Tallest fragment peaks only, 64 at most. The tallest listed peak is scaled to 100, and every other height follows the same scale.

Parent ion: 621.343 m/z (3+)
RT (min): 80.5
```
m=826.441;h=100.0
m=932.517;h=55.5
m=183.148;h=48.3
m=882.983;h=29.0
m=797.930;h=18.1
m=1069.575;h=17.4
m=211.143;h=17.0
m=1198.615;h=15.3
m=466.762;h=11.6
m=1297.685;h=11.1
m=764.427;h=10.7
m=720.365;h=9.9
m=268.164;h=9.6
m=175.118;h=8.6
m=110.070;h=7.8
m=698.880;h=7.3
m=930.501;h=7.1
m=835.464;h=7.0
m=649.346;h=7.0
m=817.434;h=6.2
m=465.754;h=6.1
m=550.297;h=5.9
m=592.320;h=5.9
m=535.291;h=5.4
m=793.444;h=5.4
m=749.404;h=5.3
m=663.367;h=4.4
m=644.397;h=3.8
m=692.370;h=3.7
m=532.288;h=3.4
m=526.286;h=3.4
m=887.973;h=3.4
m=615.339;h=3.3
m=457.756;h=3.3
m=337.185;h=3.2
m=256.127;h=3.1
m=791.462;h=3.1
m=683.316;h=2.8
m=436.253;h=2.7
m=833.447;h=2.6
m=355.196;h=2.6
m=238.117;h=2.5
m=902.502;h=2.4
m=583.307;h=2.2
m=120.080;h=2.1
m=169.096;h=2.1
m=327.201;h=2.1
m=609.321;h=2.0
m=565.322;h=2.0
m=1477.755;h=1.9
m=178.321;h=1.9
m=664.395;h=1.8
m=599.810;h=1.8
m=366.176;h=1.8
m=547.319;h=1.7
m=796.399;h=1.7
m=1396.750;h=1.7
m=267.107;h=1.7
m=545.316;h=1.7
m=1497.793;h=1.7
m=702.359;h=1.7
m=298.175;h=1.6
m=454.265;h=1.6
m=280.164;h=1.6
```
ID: PLGPTVVEHPATLFLDR
Probability: 0.99
Could also be: -
Modifications: none
Calculated monoisotopic mass: 1861.0098 Da
Share of listed intensity explained: 88%
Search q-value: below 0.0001
Residues whose order the peaks leave open: T12-L13, F14-D16
Assigned peaks: 110.07 = imm H, 120.08 = imm F, 169.10 = int PA, 175.12 = y1, 183.15 = a2, 211.14 = b2, 238.12 = int GPT-H2O, 256.13 = int GPT, 267.11 = int EH, 268.16 = b3, 280.16 = int PTV-H2O, 298.18 = int PTV, 355.20 = int GPTV, 366.18 = int VEH, 457.76 = y8-H2O++, 465.75 = b9++, 466.76 = y8++, 526.29 = y9-H2O++, 532.29 = y4-H2O, 535.29 = y9++, 547.32 = b6-H2O, 550.30 = y4, 599.81 = y10++, 615.34 = precursor-H2O+++, 649.35 = y11++, 664.40 = b7, 698.88 = y12++, 749.40 = y13++, 764.43 = y6, 793.44 = b8, 797.93 = y14++, 817.43 = y15-H2O++, 826.44 = y15++, 835.46 = y7, 882.98 = y16++, 902.50 = a9, 930.50 = b9, 932.52 = y8, 1069.58 = y9, 1198.62 = y10, 1297.69 = y11, 1396.75 = y12, 1497.79 = y13

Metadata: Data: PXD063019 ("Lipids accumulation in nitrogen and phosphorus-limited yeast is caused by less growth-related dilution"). Organisms in this study: Yarrowia lipolytica and Rhodotorula toruloides. enzyme=trypsin. The spectra were recorded with HCD fragmentation.